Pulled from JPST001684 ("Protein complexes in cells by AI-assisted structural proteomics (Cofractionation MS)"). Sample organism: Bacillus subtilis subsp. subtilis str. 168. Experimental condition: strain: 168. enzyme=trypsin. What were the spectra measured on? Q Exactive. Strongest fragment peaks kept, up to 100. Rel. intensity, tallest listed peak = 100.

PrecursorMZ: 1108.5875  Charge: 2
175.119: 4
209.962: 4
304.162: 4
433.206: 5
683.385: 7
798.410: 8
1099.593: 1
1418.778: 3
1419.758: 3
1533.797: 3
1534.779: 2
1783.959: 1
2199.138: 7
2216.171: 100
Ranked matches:
* RIQAVDDKVQAFLALDEER (90%)
Calculated mass: 2215.1597 Da
Bond coverage: 5 of 18
Protein: Glutamyl-tRNA(Gln) amidotransferase subunit A (gatA, O06491)
Residues: 32-50
Interpreted peaks:
  175.119 y1
  304.162 y2
  433.206 y3
  1418.778 y12
  1533.797 y13
  683.385 b6
  798.410 b7
  1783.959 b16
  1099.593 parent-H2O++
  2216.171 parent